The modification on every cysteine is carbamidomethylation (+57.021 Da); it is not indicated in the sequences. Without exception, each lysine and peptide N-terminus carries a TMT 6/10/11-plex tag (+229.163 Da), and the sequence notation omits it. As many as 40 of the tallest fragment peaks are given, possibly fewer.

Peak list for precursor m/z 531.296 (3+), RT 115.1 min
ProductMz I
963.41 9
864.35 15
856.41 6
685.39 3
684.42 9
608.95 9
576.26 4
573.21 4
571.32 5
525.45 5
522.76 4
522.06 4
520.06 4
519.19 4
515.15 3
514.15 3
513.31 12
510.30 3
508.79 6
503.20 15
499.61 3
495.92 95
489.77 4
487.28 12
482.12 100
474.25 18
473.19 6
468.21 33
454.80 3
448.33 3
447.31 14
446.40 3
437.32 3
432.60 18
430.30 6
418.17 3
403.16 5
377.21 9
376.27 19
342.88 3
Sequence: IEVIGDCEAK 0.90
Modifications: only the fixed ones
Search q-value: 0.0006
Protein: Asparaginyl-tRNA synthetase (Nars2, Q8BGV0)
Protein positions: 115-124
Protein's organism: Mus musculus
Residues whose order the peaks leave open: I1-V3, G5-D6
Fragment annotation: {"376.27": "y1", "430.30": "y2-NH3", "447.31": "y2", "448.33": "y2 13C", "454.80": "y6²⁺", "508.79": "b7²⁺", "571.32": "b3", "576.26": "y3", "608.95": "b9²⁺", "684.42": "b4", "685.39": "b4 13C", "856.41": "b6"}

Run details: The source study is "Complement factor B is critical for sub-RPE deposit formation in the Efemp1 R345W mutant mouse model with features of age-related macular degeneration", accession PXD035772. organism=Mus musculus. Cleaved with trypsin. Acquired on Orbitrap Fusion Lumos with CID. Fragment tolerance: 0.5 m/z.